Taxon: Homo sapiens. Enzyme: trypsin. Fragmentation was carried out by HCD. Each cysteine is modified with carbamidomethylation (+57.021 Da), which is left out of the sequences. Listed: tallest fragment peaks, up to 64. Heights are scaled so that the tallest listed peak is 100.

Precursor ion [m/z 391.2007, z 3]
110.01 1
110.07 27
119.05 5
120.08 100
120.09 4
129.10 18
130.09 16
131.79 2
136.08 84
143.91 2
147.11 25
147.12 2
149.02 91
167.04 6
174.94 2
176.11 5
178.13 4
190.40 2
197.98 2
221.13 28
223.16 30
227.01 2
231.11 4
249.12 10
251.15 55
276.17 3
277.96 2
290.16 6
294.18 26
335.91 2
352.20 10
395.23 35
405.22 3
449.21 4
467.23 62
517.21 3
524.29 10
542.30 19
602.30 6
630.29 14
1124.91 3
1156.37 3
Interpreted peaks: y1 147.11, y2 294.18, y3 395.23, y4 542.30, b2 251.15, b3 352.20, b4 467.23, b5 630.29, y1-H2O 129.10, y1-NH3 130.09, y2-H2O 276.17, y4-H2O 524.29, b4-H2O 449.21, a2 223.16, a5 602.30, int. FT-CO 221.13, int. FT-H2O 231.11, int. FT 249.12, immonium H 110.07, immonium F 120.08, immonium Y 136.08
Peptide candidates: {"HLTDYFTFK": "99%"}
PTMs: none
Error: +7.9 ppm
Explained intensity: 79%
Backbone bonds with an ion: 7 of 8
Source protein: Serine/threonine-protein phosphatase 2B catalytic subunit gamma isoform (PPP3CC, P48454)
Position in protein: 151-159
Neutral mass: 1170.580 Da
Order not fixed by the main ion series: H1-L2